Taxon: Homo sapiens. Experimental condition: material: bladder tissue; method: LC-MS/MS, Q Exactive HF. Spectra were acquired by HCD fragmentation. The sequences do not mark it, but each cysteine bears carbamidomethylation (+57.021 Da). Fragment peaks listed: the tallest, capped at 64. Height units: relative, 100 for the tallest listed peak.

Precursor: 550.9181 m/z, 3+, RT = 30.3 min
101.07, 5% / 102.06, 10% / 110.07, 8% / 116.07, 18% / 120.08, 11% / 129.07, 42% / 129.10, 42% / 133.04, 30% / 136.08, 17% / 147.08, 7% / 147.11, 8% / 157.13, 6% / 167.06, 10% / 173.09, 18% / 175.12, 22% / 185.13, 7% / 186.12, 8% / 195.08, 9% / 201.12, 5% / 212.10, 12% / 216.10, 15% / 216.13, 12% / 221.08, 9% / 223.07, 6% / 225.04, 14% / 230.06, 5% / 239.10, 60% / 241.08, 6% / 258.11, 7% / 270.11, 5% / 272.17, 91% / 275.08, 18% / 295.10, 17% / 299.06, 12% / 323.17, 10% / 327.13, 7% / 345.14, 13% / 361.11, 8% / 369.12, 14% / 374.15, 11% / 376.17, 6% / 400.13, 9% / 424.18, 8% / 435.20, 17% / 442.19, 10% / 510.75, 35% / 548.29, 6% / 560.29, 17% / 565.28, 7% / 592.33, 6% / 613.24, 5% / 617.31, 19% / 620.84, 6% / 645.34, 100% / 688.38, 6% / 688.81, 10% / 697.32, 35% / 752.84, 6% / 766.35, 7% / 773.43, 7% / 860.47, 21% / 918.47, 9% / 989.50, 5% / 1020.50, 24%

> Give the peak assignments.
101.07 = Imm-Q; 102.06 = a1; 133.04 = Imm-C(cam); 175.12 = y1; 241.08 = b2-NH3; 258.11 = b2; 323.17 = y5^2; 374.15 = internal CNV; 376.17 = internal CSK; 400.13 = b3-H2O; 435.20 = y3; 510.75 = y8^2; 548.29 = y4; 560.29 = y9^2; 613.24 = b5-H2O; 617.31 = y10^2; 645.34 = y5; 688.81 = y11-NH3^2; 697.32 = y11^2; 752.84 = y12-NH3^2; 773.43 = y6; 860.47 = y7; 1020.50 = y8

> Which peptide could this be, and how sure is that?
#1 EQCNVCSKPIMER, near certain, 99%

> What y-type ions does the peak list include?
y1, y3, y4, y5, y6, y7, y8, y9, y10 and y11.

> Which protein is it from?
Lipoma-preferred partner (LPP, Q93052), residues 474 to 486.

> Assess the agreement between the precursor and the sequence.
The calculated m/z equals 550.9181; accordingly, the error equals +0.1 ppm.

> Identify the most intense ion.
m/z 645.34 = y5; the last 5 residues (PIMER), charge 1+.